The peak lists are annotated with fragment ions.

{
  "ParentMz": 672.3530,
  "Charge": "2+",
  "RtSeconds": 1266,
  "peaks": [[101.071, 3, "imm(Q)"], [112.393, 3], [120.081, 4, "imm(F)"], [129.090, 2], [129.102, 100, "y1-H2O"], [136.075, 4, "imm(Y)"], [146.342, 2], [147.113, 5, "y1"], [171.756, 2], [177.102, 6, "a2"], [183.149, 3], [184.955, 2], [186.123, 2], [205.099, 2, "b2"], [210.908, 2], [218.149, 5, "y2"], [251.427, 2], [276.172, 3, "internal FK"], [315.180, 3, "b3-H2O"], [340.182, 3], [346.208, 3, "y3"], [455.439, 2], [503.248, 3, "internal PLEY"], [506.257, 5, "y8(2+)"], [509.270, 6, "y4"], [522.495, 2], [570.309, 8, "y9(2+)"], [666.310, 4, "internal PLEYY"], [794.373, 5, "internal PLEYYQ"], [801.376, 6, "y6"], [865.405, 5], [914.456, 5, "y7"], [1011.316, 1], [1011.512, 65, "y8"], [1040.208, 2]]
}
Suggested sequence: GFKPLEYYQAK
Estimated probability: 99%
PTMs: none
Elemental formula: C65H94N14O17
Theoretical neutral mass: 1342.6921 Da
Precursor mass error: -0.5 ppm
Matched intensity: 87%
Bonds covered: 8 of 10
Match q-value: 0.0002
Protein: M18 family aminopeptidase (CPZ25_005430, A0A4P9C837)
Position in protein: 67-77
Order not shown by the fragments: G1-F2, E6-Y7

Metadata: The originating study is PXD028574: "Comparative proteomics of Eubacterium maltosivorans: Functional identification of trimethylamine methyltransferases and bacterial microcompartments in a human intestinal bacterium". The sample analysed here came from Eubacterium maltosivorans. Recorded for this sample: material: cells; medium: basal medium with 2.5 g/L peptone and 2.5 g/L yeast extract; time: late exponential phase. Cleavage enzyme: trypsin. Data were collected with HCD fragmentation on Orbitrap Exploris 480.